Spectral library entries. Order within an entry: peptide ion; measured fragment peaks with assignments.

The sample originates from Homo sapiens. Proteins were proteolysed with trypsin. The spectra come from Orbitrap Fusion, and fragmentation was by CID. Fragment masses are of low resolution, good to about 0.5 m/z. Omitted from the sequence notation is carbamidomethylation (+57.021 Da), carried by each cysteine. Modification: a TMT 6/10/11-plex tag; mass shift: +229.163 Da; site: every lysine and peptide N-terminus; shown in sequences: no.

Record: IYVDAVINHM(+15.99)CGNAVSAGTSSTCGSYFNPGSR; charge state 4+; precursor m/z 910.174
[416.3 34] "y4"
[417.3 5] "y4+i"
[530.3 29] "y5"
[531.2 6] "y5+i"
[602.1 10]
[635.2 5]
[658.2 7]
[677.3 32] "y6"
[678.5 9] "y6+i"
[682.2 7]
[706.5 4]
[717.1 6]
[734.4 5]
[740.6 10]
[757.5 6]
[763.7 32]
[781.0 8]
[786.7 7]
[792.4 7]
[810.1 4]
[820.2 11]
[826.2 9]
[840.4 20] "y7"
[841.5 6] "y7+i"
[846.3 5]
[848.8 5]
[860.2 4]
[866.9 9] "b13(2+)"
[867.7 5]
[868.3 4]
[869.2 5]
[870.6 4]
[873.7 5]
[874.4 7]
[875.1 7]
[878.1 15]
[879.7 15]
[883.5 11]
[885.4 8]
[887.8 7]
[888.9 8]
[890.1 12]
[892.4 19]
[894.6 8]
[895.7 6]
[897.0 29]
[898.8 5]
[921.8 4]
[927.5 21] "y8"
[933.4 5]
[943.6 4]
[951.6 49]
[952.4 100] "b15(2+)"
[954.0 6]
[970.1 5]
[972.5 5]
[976.1 15]
[982.0 25]
[984.2 15]
[985.1 7]
[986.2 9]
[987.1 7]
[988.2 9]
[995.6 34] "b16(2+)"
[1004.0 4]
[1022.1 23] "b17-H2O(2+)"
[1025.0 5]
[1030.6 21]
[1031.5 44] "b17(2+)"
[1036.9 32]
[1041.1 4]
[1048.1 5]
[1059.2 7]
[1060.0 11] "b18(2+)"
[1063.0 10]
[1069.2 26]
[1075.1 39]
[1101.1 8]
[1109.7 10]
[1110.3 9] "b19(2+)"
[1111.0 7]
[1126.2 5]
[1128.9 4]
[1144.3 17] "y10"
[1145.3 10] "y10+i"
[1153.6 17] "b20(2+)"
[1154.4 6]
[1155.3 5]
[1162.1 5]
[1187.9 5]
[1197.3 5]
[1206.2 5]
[1245.3 5]
[1247.3 5]
[1248.0 6]
[1296.4 5]
[1320.3 10]
[1321.3 5]
[1391.1 4]
[1400.4 4]
Posterior probability: 0.99